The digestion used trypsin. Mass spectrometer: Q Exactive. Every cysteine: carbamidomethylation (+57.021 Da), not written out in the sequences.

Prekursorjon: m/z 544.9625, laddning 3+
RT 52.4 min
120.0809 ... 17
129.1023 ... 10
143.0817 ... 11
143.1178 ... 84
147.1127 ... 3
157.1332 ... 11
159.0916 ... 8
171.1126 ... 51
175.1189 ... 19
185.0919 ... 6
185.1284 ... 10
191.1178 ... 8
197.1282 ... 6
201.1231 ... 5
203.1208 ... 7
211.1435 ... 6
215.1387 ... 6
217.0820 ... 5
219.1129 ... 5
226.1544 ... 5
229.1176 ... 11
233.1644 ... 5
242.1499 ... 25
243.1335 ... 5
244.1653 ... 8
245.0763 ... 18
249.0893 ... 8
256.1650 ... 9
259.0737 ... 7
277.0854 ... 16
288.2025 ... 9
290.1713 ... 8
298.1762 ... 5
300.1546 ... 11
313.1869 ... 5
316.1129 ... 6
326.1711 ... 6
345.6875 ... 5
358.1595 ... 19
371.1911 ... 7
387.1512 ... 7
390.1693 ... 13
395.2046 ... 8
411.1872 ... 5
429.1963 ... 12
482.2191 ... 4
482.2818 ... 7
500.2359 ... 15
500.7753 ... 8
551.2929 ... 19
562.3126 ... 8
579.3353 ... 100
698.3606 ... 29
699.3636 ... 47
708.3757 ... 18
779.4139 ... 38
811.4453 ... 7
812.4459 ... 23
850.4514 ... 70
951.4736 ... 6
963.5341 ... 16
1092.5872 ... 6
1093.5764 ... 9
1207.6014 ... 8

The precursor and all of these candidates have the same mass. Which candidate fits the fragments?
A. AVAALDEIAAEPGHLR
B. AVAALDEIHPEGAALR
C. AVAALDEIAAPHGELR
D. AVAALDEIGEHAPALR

A
Ion types: b and y; matched: 14 for A, 10 for B, 12 for C and 10 for D.

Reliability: confident
Marked peaks:
175.1189,y(1)
288.2025,y(2)
482.2818,y(4)
579.3353,y(5)
290.1713,y(5) 2+
708.3757,y(6)
779.4139,y(7)
850.4514,y(8)
963.5341,y(9)
1092.5872,y(10)
1207.6014,y(11)
171.1126,b(2)
242.1499,b(3)
313.1869,b(4)
562.3126,y(5)-NH3
345.6875,y(6)-H2O 2+
143.1178,a(2)
143.0817,internal AA
157.1332,internal AL-CO
185.1284,internal AL
201.1231,internal LD-CO
215.1387,internal EI-CO
217.0820,internal DE-CO
229.1176,internal LD
243.1335,internal EI
245.0763,internal DE
256.1650,internal AAL
300.1546,internal ALD
358.1595,internal LDE
371.1911,internal AALD
429.1963,internal ALDE